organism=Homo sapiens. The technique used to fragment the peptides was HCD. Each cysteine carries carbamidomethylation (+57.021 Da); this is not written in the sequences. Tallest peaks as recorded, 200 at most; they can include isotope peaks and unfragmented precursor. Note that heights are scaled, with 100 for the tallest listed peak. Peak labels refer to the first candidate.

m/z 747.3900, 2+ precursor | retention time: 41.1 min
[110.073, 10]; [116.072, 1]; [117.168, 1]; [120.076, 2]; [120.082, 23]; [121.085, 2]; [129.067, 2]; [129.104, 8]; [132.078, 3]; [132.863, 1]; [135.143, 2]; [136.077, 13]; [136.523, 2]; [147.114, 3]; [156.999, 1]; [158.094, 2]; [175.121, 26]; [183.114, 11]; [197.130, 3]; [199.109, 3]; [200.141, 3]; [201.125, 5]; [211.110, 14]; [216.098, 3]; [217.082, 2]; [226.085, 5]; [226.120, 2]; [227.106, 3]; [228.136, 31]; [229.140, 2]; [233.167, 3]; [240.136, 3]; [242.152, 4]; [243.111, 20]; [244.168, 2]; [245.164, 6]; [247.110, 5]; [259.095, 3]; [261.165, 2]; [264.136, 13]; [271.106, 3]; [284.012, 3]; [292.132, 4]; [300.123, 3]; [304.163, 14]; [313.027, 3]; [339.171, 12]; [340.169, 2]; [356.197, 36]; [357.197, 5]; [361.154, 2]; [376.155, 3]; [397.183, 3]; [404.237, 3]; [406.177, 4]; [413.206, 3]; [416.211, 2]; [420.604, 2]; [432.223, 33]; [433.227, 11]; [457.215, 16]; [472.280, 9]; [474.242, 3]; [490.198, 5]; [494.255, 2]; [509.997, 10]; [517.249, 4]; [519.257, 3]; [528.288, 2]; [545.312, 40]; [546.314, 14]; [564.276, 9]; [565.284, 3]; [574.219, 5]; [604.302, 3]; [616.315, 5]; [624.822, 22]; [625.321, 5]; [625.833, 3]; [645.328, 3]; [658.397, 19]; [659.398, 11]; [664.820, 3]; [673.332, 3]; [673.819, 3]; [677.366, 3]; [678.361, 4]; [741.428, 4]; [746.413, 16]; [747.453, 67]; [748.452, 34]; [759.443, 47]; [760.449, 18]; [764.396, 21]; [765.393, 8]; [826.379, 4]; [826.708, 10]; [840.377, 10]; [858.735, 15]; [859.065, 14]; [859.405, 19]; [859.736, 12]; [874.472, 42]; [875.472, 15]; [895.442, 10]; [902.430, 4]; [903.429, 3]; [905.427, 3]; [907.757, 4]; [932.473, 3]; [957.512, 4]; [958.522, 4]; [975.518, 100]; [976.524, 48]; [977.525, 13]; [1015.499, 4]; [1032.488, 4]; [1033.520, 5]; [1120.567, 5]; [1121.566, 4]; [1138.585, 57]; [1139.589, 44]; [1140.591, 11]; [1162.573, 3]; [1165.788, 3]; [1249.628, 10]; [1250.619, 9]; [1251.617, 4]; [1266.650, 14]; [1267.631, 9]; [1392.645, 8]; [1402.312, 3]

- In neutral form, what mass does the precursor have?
  Mass (neutral) 1492.765 Da, computed as (m/z − 1.00728) × 2.

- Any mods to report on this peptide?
  Modifications to report: none.

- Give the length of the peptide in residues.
  Its length is 12 residues.

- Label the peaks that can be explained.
  * 175.121 = y1 +R
* 304.163 = y2 +E
* 432.223 = y3 +Q
* 545.312 = y4 +I
* 658.397 = y5 +I
* 759.443 = y6 +T
* 874.472 = y7 +D
* 975.518 = y8 +T
* 1138.585 = y9 +Y
* 1266.650 = y10 +Q
* 228.136 = b2 +LN
* 356.197 = b3 +Q
* 519.257 = b4 +Y
* 158.094 = y1-NH3
* 528.288 = y4-NH3
* 741.428 = y6-H2O
* 957.512 = y8-H2O
* 1120.567 = y9-H2O
* 1249.628 = y10-NH3
* 624.822 = y10-H2O^2
* 211.110 = b2-NH3
* 339.171 = b3-NH3
* 200.141 = a2
* 217.082 = int TD
* 242.152 = int IQ
* 243.111 = int NQ
* 264.136 = int QY-CO
* 292.132 = int QY
* 406.177 = int NQY
* 136.077 = immonium Y
* 229.140 = b2 13C
* 357.197 = b3 13C
* 433.227 = y3 13C
* 546.314 = y4 13C
* 625.321 = y10-H2O^2 13C
* 659.398 = y5 13C
* 760.449 = y6 13C
* 875.472 = y7 13C
* 958.522 = y8-H2O 13C
* 976.524 = y8 13C
* 977.525 = y8 13C2
* 1121.566 = y9-H2O 13C
* 1139.589 = y9 13C
* 1140.591 = y9 13C2

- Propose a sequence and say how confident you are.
  LNQYTDTIIQER
Confidence: 99%

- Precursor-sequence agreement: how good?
  The theoretical m/z is 747.3834, which gives an error of +8.9 ppm.